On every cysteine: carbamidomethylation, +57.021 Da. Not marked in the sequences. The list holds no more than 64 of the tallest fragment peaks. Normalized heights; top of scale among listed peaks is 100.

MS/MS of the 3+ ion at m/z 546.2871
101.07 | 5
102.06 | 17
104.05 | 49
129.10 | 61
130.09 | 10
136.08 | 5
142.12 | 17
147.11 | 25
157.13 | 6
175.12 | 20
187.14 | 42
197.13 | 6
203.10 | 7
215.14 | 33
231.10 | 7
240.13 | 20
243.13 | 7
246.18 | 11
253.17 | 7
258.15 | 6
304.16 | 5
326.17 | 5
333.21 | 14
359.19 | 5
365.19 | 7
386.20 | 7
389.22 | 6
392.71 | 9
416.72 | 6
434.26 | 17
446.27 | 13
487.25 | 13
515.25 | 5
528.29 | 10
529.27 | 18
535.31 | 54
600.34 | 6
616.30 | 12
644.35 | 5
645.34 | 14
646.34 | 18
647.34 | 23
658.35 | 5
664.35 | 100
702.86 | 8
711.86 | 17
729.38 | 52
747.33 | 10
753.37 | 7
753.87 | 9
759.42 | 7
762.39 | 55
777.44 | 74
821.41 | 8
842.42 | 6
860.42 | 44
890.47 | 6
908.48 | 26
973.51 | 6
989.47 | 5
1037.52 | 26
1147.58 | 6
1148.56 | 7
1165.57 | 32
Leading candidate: ITEKQEMLETTSVK
Posterior probability: 99%
Also possible: n/a
Elemental formula: C69H121N17O26S
Calculated mass: 1635.8389 Da
Explained intensity: 84%
Residues whose order the peaks leave open: none
Peaks accounted for: imm. Q at 101.07, imm. E at 102.06, imm. M at 104.05, y1-H2O+ at 129.10, y1-NH3+ at 130.09, y1+ at 147.11, a2+ at 187.14, b2-H2O+ at 197.13, int. TT at 203.10, b2+ at 215.14, int. TE at 231.10, int. EK-H2O at 240.13, int. LE at 243.13, y2+ at 246.18, int. EK at 258.15, b3-H2O+ at 326.17, y3+ at 333.21, int. TEK at 359.19, b6++ at 365.19, int. EKQ at 386.20, y7++ at 389.22, y4+ at 434.26, b8++ at 487.25, y5+ at 535.31, b5+ at 600.34, y6-H2O+ at 646.34, y11++ at 647.34, y6+ at 664.35, y12-H2O++ at 702.86, y12++ at 711.86, b6+ at 729.38, y13-H2O++ at 753.37, y13-NH3++ at 753.87, y7-H2O+ at 759.42, y13++ at 762.39, y7+ at 777.44, b7-H2O+ at 842.42, b7+ at 860.42, y8-H2O+ at 890.47, y8+ at 908.48, b8+ at 973.51, y9+ at 1037.52, y10-H2O+ at 1147.58, y10-NH3+ at 1148.56, y10+ at 1165.57

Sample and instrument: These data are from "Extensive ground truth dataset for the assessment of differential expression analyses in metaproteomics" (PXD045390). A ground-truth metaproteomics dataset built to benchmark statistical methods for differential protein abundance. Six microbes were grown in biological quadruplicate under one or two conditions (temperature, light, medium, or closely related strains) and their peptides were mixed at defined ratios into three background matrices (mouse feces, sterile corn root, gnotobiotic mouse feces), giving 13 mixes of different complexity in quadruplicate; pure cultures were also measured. enzyme=trypsin. The peptide ions were fragmented by HCD; the mass spectrometer was Orbitrap Exploris 480.